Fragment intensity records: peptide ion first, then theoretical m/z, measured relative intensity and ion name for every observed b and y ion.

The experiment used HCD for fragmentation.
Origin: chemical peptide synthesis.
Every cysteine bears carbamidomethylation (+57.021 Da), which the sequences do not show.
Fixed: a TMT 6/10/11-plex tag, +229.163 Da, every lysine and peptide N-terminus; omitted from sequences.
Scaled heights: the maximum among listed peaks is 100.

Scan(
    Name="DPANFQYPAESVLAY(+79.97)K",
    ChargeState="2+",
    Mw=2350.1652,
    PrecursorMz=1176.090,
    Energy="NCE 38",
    mz=np.array([345.197, 376.276, 442.250, 513.287, 619.305, 627.330, 690.343, 774.398, 803.427, 902.457, 989.527, 1065.520, 1118.570, 1189.607, 1233.610, 1286.660, 1362.653, 1449.723, 1548.753, 1661.837, 1724.850]),
    abundance=np.array([100.00, 40.99, 7.00, 15.00, 29.00, 35.01, 33.01, 25.00, 27.00, 54.98, 13.00, 30.00, 5.00, 6.00, 2.00, 31.01, 3.00, 8.00, 3.00, 1.00, 1.00]),
    assignment=["b1", "y1", "b2", "b3", "y2", "b4", "y3", "b5", "y4", "b6", "y6", "b7", "y7", "y8", "b9", "y9", "b10", "y10", "b12", "b13", "y12"]
)

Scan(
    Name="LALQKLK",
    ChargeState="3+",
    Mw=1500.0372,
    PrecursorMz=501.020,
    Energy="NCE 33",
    mz=np.array([343.254, 376.276, 414.291, 423.812, 487.842, 489.360, 506.850, 527.375, 544.384, 563.392, 579.902, 655.434, 846.618]),
    abundance=np.array([37.99, 32.01, 21.00, 13.00, 29.00, 18.99, 31.01, 14.00, 34.01, 25.00, 100.00, 6.00, 4.00]),
    assignment=["b1", "y1", "b2", "y3++", "y4++", "y2", "b5++", "b3", "y5++", "b6++", "y6++", "b4", "y3"]
)

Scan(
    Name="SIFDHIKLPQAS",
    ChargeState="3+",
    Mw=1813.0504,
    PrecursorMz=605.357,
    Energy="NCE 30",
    mz=np.array([106.050, 177.087, 305.146, 317.202, 402.198, 415.224, 430.286, 471.766, 515.282, 561.845, 577.355, 650.395, 692.382, 706.937, 829.441, 872.540, 985.624]),
    abundance=np.array([1.00, 3.00, 5.00, 4.00, 87.99, 85.99, 8.00, 18.01, 18.01, 8.00, 6.00, 89.99, 62.99, 100.00, 17.00, 32.01, 5.00]),
    assignment=["y1", "y2", "y3", "b1", "y4", "b5++", "b2", "b6++", "y5", "y8++", "b3", "b7++", "b4", "b8++", "b5", "y6", "y7"]
)

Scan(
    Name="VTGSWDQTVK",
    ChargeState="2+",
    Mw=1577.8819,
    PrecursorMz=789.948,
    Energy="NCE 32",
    mz=np.array([329.239, 376.276, 430.286, 475.344, 487.308, 574.340, 576.392, 625.833, 704.450, 760.419, 819.477, 875.446, 1003.505, 1005.557, 1092.589, 1104.552, 1149.610, 1203.621, 1250.658]),
    abundance=np.array([87.99, 100.00, 34.01, 28.00, 16.00, 28.00, 24.00, 2.00, 75.98, 14.00, 21.00, 71.00, 13.00, 11.00, 7.00, 15.00, 15.00, 16.00, 36.01]),
    assignment=["b1", "y1", "b2", "y2", "b3", "b4", "y3", "y9++", "y4", "b5", "y5", "b6", "b7", "y6", "y7", "b8", "y8", "b9", "y9"]
)

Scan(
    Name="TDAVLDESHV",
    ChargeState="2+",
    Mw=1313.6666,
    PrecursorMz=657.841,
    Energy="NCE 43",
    mz=np.array([255.145, 331.218, 342.177, 446.245, 471.220, 517.282, 586.247, 616.350, 699.331, 729.434, 844.461, 973.504, 1060.536]),
    abundance=np.array([99.02, 18.99, 18.01, 96.00, 3.00, 100.00, 2.00, 93.99, 2.00, 25.00, 75.00, 23.00, 9.00]),
    assignment=["y2", "b1", "y3", "b2", "y4", "b3", "y5", "b4", "y6", "b5", "b6", "b7", "b8"]
)

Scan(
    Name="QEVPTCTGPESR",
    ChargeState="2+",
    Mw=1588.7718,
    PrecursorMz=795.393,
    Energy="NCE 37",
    mz=np.array([175.119, 262.151, 358.229, 454.201, 487.271, 545.268, 586.340, 646.315, 683.393, 784.440, 806.346, 907.394, 944.471, 1004.447, 1045.519, 1102.540, 1103.515, 1232.558, 1328.635]),
    abundance=np.array([18.99, 43.99, 36.01, 2.00, 100.00, 9.00, 79.98, 6.00, 3.00, 9.00, 5.00, 6.00, 7.00, 75.98, 7.00, 10.00, 28.00, 20.00, 7.00]),
    assignment=["y1", "y2", "b1", "y8++", "b2", "y5", "b3", "y6", "b4", "b5", "y7", "y8", "b6", "y9", "b7", "b8", "y10", "y11", "b10"]
)